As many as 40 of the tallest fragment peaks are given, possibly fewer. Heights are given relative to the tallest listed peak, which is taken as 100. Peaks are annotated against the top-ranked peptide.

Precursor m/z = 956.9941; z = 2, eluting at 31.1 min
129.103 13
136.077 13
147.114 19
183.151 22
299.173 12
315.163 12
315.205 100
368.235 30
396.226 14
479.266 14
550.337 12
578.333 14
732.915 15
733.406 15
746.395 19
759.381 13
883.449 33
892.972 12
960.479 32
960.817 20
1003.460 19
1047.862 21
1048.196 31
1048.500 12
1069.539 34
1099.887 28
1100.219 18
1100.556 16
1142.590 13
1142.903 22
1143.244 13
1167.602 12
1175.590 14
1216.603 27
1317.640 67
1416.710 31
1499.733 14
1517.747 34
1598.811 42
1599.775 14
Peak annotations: [(147.114, "y1 +K"), (315.205, "y3 +PA"), (746.395, "y8"), (883.449, "y9 +H"), (1069.539, "y10 +W"), (1216.603, "y11 +F"), (1317.640, "y12 +T"), (1416.710, "y13 +V"), (1517.747, "y14 +T"), (759.381, "y14++"), (892.972, "y17++ +GPI"), (396.226, "b5"), (1167.602, "b11"), (1499.733, "b15"), (1598.811, "b16 +V"), (129.103, "y1-H2O"), (479.266, "b6-H2O"), (578.333, "b7-H2O")]
Proposed sequence: AGGPITVTFWHSMGGVPAK
Certainty: high
Modified residues: none | Molecular formula: C88H133N23O23S | Mass error: +3.7 ppm | Bonds covered: 11 of 18 | Organism: Acididesulfobacillus acetoxydans | Order not shown by the fragments: A1-G2, G3-I5, S12-G15, P17-A18

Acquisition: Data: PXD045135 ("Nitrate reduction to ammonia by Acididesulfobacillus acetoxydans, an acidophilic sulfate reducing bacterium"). Organism(s): Acididesulfobacillus acetoxydans. Protein digestion was performed with trypsin. Instrument and fragmentation method: Orbitrap Exploris 480, HCD.